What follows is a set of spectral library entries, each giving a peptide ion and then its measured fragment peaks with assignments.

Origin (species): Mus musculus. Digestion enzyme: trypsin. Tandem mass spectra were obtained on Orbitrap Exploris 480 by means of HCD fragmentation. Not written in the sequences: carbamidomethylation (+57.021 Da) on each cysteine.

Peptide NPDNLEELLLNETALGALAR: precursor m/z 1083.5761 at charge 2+
peak_mz:120.081 rel_int:37
peak_mz:129.102 rel_int:23
peak_mz:159.091 rel_int:38
peak_mz:175.119 rel_int:23 ion:y1
peak_mz:201.123 rel_int:19
peak_mz:203.066 rel_int:18
peak_mz:212.103 rel_int:21 ion:b2
peak_mz:213.086 rel_int:24 ion:int(PD)
peak_mz:227.805 rel_int:15
peak_mz:229.120 rel_int:14
peak_mz:260.088 rel_int:13
peak_mz:274.118 rel_int:13
peak_mz:286.139 rel_int:35
peak_mz:298.138 rel_int:17
peak_mz:302.114 rel_int:20
peak_mz:311.105 rel_int:13
peak_mz:316.151 rel_int:25
peak_mz:326.171 rel_int:13
peak_mz:327.129 rel_int:20 ion:b3
peak_mz:371.241 rel_int:21
peak_mz:389.145 rel_int:24
peak_mz:401.167 rel_int:19
peak_mz:415.196 rel_int:25
peak_mz:423.226 rel_int:14
peak_mz:424.145 rel_int:13 ion:b4-NH3
peak_mz:440.215 rel_int:15 ion:int(PDNL)
peak_mz:441.169 rel_int:28 ion:b4
peak_mz:474.234 rel_int:31
peak_mz:487.302 rel_int:24 ion:y5
peak_mz:502.231 rel_int:35
peak_mz:526.262 rel_int:16 ion:a5
peak_mz:530.229 rel_int:13
peak_mz:537.231 rel_int:20 ion:b5-NH3
peak_mz:554.257 rel_int:30 ion:b5
peak_mz:587.321 rel_int:16
peak_mz:613.298 rel_int:27
peak_mz:615.310 rel_int:22
peak_mz:617.252 rel_int:17
peak_mz:671.415 rel_int:12 ion:y7
peak_mz:683.299 rel_int:16 ion:b6
peak_mz:698.302 rel_int:13 ion:int(PDNLEE)
peak_mz:730.337 rel_int:32
peak_mz:760.358 rel_int:19
peak_mz:772.477 rel_int:23 ion:y8
peak_mz:795.313 rel_int:16 ion:b7-NH3
peak_mz:811.388 rel_int:15
peak_mz:812.339 rel_int:19 ion:b7
peak_mz:873.431 rel_int:13
peak_mz:898.430 rel_int:19
peak_mz:899.420 rel_int:13
peak_mz:901.518 rel_int:28 ion:y9
peak_mz:908.400 rel_int:17 ion:b8-NH3
peak_mz:925.429 rel_int:22 ion:b8
peak_mz:988.471 rel_int:24
peak_mz:1015.553 rel_int:85 ion:y10
peak_mz:1018.551 rel_int:19
peak_mz:1019.078 rel_int:21
peak_mz:1019.541 rel_int:59
peak_mz:1065.540 rel_int:15
peak_mz:1128.638 rel_int:100 ion:y11
peak_mz:1241.723 rel_int:87 ion:y12
peak_mz:1354.802 rel_int:49 ion:y13
peak_mz:1483.844 rel_int:40 ion:y14
peak_mz:1612.895 rel_int:45 ion:y15
Posterior probability: 0.99

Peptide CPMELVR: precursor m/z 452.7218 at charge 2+
peak_mz:110.071 rel_int:63
peak_mz:120.081 rel_int:32
peak_mz:129.102 rel_int:76
peak_mz:130.086 rel_int:13
peak_mz:131.118 rel_int:16
peak_mz:133.043 rel_int:43 ion:a1
peak_mz:136.076 rel_int:23
peak_mz:147.112 rel_int:29
peak_mz:157.133 rel_int:100
peak_mz:158.092 rel_int:15 ion:y1-NH3
peak_mz:166.061 rel_int:10
peak_mz:169.097 rel_int:12
peak_mz:173.129 rel_int:9
peak_mz:175.119 rel_int:87 ion:y1
peak_mz:183.149 rel_int:22
peak_mz:185.128 rel_int:39
peak_mz:185.164 rel_int:21
peak_mz:186.123 rel_int:21
peak_mz:197.129 rel_int:13
peak_mz:199.180 rel_int:12
peak_mz:201.105 rel_int:9
peak_mz:204.135 rel_int:16
peak_mz:211.144 rel_int:13
peak_mz:213.068 rel_int:19
peak_mz:213.159 rel_int:9
peak_mz:215.138 rel_int:16
peak_mz:229.100 rel_int:9
peak_mz:231.114 rel_int:15
peak_mz:235.120 rel_int:18
peak_mz:241.064 rel_int:12
peak_mz:242.149 rel_int:15
peak_mz:243.134 rel_int:13
peak_mz:245.077 rel_int:13
peak_mz:251.151 rel_int:13
peak_mz:258.144 rel_int:19
peak_mz:274.189 rel_int:11 ion:y2
peak_mz:282.182 rel_int:13
peak_mz:332.230 rel_int:12
peak_mz:372.707 rel_int:20 ion:y6++
peak_mz:387.271 rel_int:26 ion:y3
peak_mz:389.250 rel_int:9
peak_mz:407.207 rel_int:10
peak_mz:426.235 rel_int:11
peak_mz:435.234 rel_int:10
peak_mz:443.717 rel_int:18 ion:p-H2O++
peak_mz:444.213 rel_int:9 ion:p-NH3++
peak_mz:476.284 rel_int:29
peak_mz:478.243 rel_int:56
peak_mz:491.738 rel_int:17
peak_mz:494.306 rel_int:15
peak_mz:516.314 rel_int:51 ion:y4
peak_mz:539.319 rel_int:15
peak_mz:547.319 rel_int:49
peak_mz:581.337 rel_int:10
peak_mz:589.269 rel_int:20
peak_mz:606.302 rel_int:64
peak_mz:647.354 rel_int:97 ion:y5
peak_mz:660.399 rel_int:10
peak_mz:685.390 rel_int:10
peak_mz:691.366 rel_int:12
peak_mz:694.423 rel_int:10
peak_mz:703.396 rel_int:11
peak_mz:719.386 rel_int:86
peak_mz:744.405 rel_int:40 ion:y6
Posterior probability: 0.99